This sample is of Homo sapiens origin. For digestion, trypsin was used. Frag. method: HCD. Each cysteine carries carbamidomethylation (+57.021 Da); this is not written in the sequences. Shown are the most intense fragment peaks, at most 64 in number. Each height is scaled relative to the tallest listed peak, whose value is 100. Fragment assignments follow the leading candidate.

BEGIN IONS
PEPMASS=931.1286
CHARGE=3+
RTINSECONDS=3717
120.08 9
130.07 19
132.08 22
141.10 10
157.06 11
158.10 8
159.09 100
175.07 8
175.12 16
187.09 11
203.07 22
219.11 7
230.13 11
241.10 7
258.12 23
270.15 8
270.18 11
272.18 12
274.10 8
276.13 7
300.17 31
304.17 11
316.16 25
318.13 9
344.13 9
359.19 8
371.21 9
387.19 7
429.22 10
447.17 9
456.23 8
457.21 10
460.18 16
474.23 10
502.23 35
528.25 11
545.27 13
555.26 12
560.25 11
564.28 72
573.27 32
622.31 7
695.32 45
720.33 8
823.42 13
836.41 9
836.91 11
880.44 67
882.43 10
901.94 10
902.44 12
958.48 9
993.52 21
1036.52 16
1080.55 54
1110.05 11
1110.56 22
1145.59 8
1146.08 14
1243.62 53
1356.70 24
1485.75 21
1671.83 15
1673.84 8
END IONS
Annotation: 120.08 -> Imm-F | 159.09 -> Imm-W | 175.07 -> a2 | 175.12 -> y1 | 203.07 -> b2 | 219.11 -> internal-AF | 230.13 -> internal-WA-CO | 258.12 -> internal-WA | 270.18 -> internal-GVL | 272.18 -> internal-IW-CO | 276.13 -> internal-AFG | 300.17 -> internal-IW | 304.17 -> y2 | 318.13 -> internal-MW | 371.21 -> internal-IWA | 429.22 -> internal-WEI | 447.17 -> internal-MWE | 474.23 -> a4 | 502.23 -> b4 | 545.27 -> a5 | 555.26 -> b5-H2O | 564.28 -> y4 | 573.27 -> b5 | 622.31 -> y10^2 | 695.32 -> y5 | 720.33 -> b6 | 823.42 -> y6 | 836.41 -> y13^2 | 836.91 -> y13^2 13C | 880.44 -> y7 | 901.94 -> y14^2 | 902.44 -> y14^2 13C | 958.48 -> y15^2 | 993.52 -> y8 | 1036.52 -> y17^2 | 1080.55 -> y9 | 1145.59 -> y19^2 | 1146.08 -> y19^2 13C | 1243.62 -> y10 | 1356.70 -> y11 | 1485.75 -> y12 | 1671.83 -> y13
Proposed peptides:
1. SDIWAFGVLMWEIYSLGKMPYER	almost certain
PTMs: none; Chemical formula: C132H191N29O34S2; Calculated monoisotopic mass: 2790.3550 Da; Mass error: +3.2 ppm; From protein: Tyrosine-protein kinase BTK (BTK, Q06187); Taxon: Homo sapiens; Neutral mass: 2790.364 Da; Residues whose order the peaks leave open: S1-D2, I3-W4, G7-V8, P20-Y21